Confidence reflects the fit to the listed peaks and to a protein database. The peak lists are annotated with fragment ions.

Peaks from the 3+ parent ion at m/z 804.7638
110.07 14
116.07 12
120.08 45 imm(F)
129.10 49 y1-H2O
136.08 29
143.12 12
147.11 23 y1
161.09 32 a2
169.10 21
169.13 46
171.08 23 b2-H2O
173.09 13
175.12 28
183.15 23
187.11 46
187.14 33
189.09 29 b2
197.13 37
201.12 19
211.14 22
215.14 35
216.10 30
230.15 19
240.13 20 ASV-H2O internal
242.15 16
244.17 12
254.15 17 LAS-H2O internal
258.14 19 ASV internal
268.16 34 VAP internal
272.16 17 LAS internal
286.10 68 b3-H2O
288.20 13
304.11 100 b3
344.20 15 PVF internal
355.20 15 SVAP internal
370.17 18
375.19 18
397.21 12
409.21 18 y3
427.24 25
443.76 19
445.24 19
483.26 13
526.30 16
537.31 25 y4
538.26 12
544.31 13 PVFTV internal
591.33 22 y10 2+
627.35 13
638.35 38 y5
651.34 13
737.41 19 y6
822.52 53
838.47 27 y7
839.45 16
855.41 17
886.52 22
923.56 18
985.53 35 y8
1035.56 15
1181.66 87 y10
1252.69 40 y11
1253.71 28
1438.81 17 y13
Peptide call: TSDVSQATLASVAPVFTVTKFDK [firm, 99%]
Monoisotopic mass: 2411.2584 Da; Share of listed intensity explained: 51%; Stretches of unproven order: T1-S2, V4-A10, S11-V12, P14-V15, F21-D22

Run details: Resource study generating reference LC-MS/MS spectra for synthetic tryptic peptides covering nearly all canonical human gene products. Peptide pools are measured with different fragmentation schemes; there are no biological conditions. Experimental condition: run type: standard. The method of fragmentation was HCD. The sample consists of synthetic peptides.